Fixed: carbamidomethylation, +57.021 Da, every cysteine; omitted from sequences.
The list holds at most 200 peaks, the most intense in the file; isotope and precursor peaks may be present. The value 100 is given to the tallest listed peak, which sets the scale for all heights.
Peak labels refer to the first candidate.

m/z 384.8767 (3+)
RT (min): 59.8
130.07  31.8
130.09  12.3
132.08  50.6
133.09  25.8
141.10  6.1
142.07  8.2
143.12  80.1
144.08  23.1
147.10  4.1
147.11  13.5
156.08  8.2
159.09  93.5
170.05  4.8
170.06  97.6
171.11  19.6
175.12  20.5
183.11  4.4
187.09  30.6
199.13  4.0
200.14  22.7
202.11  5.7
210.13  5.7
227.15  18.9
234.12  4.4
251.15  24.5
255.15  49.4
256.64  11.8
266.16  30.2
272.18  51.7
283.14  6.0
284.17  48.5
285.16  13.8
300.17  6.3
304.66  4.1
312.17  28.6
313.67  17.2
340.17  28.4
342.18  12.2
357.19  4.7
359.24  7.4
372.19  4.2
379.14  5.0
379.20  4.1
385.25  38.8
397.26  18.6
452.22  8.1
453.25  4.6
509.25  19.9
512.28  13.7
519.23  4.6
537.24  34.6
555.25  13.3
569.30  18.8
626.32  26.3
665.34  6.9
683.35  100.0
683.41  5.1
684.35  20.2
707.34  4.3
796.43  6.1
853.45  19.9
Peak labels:
147.11 → y1 +K
284.17 → y2 +H
397.26 → y3 +L
199.13 → y3^2
512.28 → y4 +D
256.64 → y4^2
569.30 → y5 +G
285.16 → y5^2
626.32 → y6 +G
313.67 → y6^2
683.35 → y7 +G
342.18 → y7^2
796.43 → y8 +L
853.45 → y9 +G
300.17 → b2 +WI
357.19 → b3 +G
130.09 → y1-17
266.16 → y2-18
304.66 → y6-18^2
665.34 → y7-18
272.18 → a2
379.20 → prec-17^3
143.12 → internal IG-28
171.11 → internal IG
251.15 → internal LH
159.09 → immonium W
684.35 → y7 M+1
Possible sequences: {"WIGLGGGDLHK": 0.99}
Calculated monoisotopic mass: 1151.6087 Da
Precursor error: -0.4 ppm
Explained intensity: 52%
Cleavages seen: 9 of 10
Neutral mass: 1151.608 Da
Residues whose order the peaks leave open: W1-I2

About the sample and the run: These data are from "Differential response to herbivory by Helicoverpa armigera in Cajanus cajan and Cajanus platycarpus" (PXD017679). The sample analysed here came from Cajanus cajan. Experimental condition: material: leaf. Protease for the digest: trypsin. Which instrument? Q Exactive HF.